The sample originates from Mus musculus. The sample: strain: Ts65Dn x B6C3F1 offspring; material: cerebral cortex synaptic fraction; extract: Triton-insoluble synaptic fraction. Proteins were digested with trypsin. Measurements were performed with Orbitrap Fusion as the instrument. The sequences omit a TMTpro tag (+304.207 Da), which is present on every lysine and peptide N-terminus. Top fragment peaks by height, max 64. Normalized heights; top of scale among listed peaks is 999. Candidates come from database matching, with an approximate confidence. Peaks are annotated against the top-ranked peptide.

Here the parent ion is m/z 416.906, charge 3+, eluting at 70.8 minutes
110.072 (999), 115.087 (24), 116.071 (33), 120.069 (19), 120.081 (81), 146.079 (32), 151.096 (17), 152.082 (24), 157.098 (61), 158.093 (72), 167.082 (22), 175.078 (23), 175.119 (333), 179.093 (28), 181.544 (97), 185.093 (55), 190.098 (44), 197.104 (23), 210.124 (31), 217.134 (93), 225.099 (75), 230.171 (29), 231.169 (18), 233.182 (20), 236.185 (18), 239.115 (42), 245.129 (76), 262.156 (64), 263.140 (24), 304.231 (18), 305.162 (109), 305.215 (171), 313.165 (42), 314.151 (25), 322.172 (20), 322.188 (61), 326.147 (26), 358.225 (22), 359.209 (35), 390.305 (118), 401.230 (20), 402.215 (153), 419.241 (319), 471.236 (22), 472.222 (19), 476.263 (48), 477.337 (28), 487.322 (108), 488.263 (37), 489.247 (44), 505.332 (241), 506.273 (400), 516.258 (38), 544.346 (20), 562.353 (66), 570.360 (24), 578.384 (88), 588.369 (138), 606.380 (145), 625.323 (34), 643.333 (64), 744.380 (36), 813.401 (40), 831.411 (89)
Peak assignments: 110.072 immonium H, 120.081 immonium F, 157.098 int(SP-CO), 158.093 y1-NH3, 167.082 int(SP-H2O), 175.119 y1, 185.093 int(SP), 197.104 int(HS-CO), 210.124 y3^2, 225.099 int(HS), 239.115 int(TH), 245.129 y4-NH3^2, 305.162 y2-NH3, 305.215 whole tag, 313.165 y5-H2O^2, 322.172 y5^2, 322.188 y2, 326.147 int(STH), 390.305 a1, 401.230 y3-H2O, 402.215 y3-NH3, 419.241 y3, 477.337 a2, 487.322 b2-H2O, 488.263 y4-H2O, 489.247 y4-NH3, 505.332 b2, 506.273 y4, 578.384 a3, 588.369 b3-H2O, 606.380 b3, 625.323 y5-H2O, 643.333 y5, 744.380 y6, 813.401 y7-H2O, 831.411 y7
Peptide: LSTHSPFR
Estimated probability: 0.99
Modifications: only the fixed ones
Molecular formula: C50[13C]7H90N14[15N]2O15
Share of listed intensity explained: 82%
Bonds covered: 7 of 7
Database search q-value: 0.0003
Protein: Protein 4.1 (Epb41, P48193)
Protein's organism: Mus musculus
Observed mass: 1247.696 Da